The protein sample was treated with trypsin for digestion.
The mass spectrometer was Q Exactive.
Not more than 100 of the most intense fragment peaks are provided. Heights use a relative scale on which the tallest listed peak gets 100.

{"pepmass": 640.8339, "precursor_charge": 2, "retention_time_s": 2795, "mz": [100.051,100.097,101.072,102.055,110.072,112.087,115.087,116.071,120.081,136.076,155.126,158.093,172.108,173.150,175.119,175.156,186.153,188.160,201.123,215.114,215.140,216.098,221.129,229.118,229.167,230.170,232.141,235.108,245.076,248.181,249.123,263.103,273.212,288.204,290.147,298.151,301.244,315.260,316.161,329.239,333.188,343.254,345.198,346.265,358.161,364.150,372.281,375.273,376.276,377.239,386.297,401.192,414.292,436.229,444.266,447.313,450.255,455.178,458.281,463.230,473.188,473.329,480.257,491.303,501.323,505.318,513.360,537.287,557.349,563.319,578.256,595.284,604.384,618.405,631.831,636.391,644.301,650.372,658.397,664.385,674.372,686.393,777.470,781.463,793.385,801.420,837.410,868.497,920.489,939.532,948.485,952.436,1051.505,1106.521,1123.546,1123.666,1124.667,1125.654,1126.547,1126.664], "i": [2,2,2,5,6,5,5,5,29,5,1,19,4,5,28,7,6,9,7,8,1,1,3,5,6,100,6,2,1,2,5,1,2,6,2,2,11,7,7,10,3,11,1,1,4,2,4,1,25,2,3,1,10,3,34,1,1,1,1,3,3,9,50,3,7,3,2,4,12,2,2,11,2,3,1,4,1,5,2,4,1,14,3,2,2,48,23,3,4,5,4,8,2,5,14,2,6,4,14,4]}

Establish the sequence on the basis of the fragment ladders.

Charge 2+ and m/z 640.8339 put the neutral mass of the precursor at 1279.653 Da.

y series, C-terminal end first, starting from the mass of water plus a proton (19.018):
y1 175.119: +156.101 = R
y2 232.141: +57.022 = G
y3 333.188: +101.047 = T
y4 480.257: +147.069 = F
y5 595.284: +115.027 = D
y7 837.410: +242.126 = perhaps E + L/I (order unknown)
y8 952.436: +115.026 = D
Going from the last y ion to the whole peptide (MH+): 328.22 = V with the terminal +229.16

The b-ion series, read from the N-terminus, with a start of 1.007 (one proton):
b1 329.239: +328.232 = V with the terminal +229.16
b2 444.266: +115.027 = D
b3 557.349: +113.083 = L/I
b4 686.393: +129.044 = E
b5 801.420: +115.027 = D
b6 948.485: +147.065 = F
MH+ - H2O - last b ion: 314.16 = an unresolved gap

[TMT6plex]-VDLEDFTGR, calculated mass 1279.661 Da, is the peptide that was matched. These steps cannot tell L from I.

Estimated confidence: near certain
Peak labels: 102.055 Imm-E, 112.087 Imm-R-NH3, 120.081 Imm-F, 158.093 y1-NH3, 175.119 y1, 201.123 int. DL-CO, 215.114 y2-NH3, 221.129 int. FT-CO, 229.118 int. DL, 230.170 intact tag, 232.141 y2, 235.108 int. DF-CO, 245.076 int. ED, 249.123 int. FT, 263.103 int. DF, 301.244 a1, 316.161 y3-NH3, 329.239 b1, 333.188 y3, 358.161 int. DLE, 364.150 int. DFT, 444.266 b2, 463.230 y4-NH3, 473.188 int. DLED, 480.257 y4, 557.349 b3, 578.256 y5-NH3, 595.284 y5, 631.831 prec-H2O^2, 658.397 a4, 686.393 b4, 801.420 b5, 837.410 y7, 920.489 a6, 948.485 b6, 952.436 y8